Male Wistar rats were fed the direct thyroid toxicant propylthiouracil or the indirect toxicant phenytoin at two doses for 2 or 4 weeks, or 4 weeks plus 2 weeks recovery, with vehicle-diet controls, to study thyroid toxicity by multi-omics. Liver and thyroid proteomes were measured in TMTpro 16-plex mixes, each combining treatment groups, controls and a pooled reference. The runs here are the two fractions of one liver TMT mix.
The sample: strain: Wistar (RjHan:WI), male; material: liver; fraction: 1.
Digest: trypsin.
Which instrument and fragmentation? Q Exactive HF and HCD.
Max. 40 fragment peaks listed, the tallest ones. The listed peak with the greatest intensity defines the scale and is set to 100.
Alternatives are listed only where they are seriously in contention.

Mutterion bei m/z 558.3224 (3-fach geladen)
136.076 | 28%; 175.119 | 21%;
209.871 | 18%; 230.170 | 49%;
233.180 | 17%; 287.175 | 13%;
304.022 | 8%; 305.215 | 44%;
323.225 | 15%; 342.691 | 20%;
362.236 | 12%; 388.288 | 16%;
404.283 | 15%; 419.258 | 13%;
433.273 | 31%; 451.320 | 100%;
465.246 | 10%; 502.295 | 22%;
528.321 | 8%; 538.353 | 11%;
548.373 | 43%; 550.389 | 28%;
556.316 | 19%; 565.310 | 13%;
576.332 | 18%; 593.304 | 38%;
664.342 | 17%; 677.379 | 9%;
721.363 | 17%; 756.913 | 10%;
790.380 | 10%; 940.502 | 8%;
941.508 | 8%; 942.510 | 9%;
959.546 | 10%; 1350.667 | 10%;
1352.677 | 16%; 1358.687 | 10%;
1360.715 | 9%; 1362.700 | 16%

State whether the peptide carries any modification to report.
Yep: a TMTpro tag on the N-terminus and a TMTpro tag on K9.

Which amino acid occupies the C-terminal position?
Lysine (K)

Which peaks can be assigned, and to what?
ion	m/z
y1	451.320
y2	548.373
b1	404.283
b3	576.332
b4	677.379
Imm-Y	136.076
whole tag	305.215

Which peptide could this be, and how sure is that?
(tmtpro)-VGDTYERPK(tmtpro) [99%]

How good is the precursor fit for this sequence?
We calculate m/z 558.3220, so the error is +0.7 ppm.

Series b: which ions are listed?
b1, b3 and b4.

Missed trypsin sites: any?
No missed sites.

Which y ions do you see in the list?
y1 and y2.